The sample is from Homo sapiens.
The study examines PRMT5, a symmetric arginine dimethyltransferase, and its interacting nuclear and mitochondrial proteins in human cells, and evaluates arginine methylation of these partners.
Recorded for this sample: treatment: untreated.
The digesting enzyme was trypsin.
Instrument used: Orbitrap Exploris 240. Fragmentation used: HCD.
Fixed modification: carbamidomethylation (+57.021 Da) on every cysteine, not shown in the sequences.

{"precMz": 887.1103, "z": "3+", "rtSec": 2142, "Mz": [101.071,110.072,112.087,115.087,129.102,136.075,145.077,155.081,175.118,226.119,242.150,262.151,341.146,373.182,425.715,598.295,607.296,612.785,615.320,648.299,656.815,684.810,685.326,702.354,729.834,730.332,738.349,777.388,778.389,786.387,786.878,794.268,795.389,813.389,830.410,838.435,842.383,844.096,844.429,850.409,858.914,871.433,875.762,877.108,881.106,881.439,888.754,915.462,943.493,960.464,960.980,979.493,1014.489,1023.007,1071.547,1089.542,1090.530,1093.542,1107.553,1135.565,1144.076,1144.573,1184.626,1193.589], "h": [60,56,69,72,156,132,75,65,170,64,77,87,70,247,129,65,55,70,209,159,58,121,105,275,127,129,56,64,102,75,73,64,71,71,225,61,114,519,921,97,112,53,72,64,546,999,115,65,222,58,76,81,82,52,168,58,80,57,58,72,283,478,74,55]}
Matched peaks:
881.439,parent-NH3 3+
844.429,y22 3+ isotope
881.106,parent-H2O 3+
844.096,y22 3+
1144.573,y20 2+ isotope
1144.076,y20 2+
702.354,y7
373.182,b3
830.410,y8
943.493,y9
615.320,y6
175.118,y1
1071.547,y10
648.299,b11-NH3 2+
136.075,Imm-Y
425.715,b7 2+
730.332,b12-NH3 2+ isotope
729.834,b12-NH3 2+
858.914,b14 2+
685.326,y7-NH3
850.409,b14-NH3 2+
262.151,y2
1014.489,b17-NH3 2+
979.493,b16 2+
242.150,int LQ
786.387,b13-NH3 2+
1184.626,y11
1135.565,b20 2+
813.389,y8-NH3
612.785,b10-NH3 2+
112.087,Imm-R-NH3
598.295,y6-NH3
915.462,b15 2+
226.119,int PAG
101.071,Imm-Q
656.815,b11 2+
110.072,Imm-H
738.349,b12 2+
607.296,b5
1023.007,b17 2+
What it could be:
  ESRPHSRPYMAYLQIQSPAGQSR - very high, 99%
PTMs: none
Molecular formula: C114H179N37O35S
Calculated monoisotopic mass: 2658.3085 Da
Precursor error: +0.2 ppm
Cleavages seen: 14 of 22
Protein's organism: Homo sapiens
Precursor neutral mass: 2658.309 Da
Stretches of unproven order: S2-R3, P4-H5, S6-R7, P8-A11, P18-G20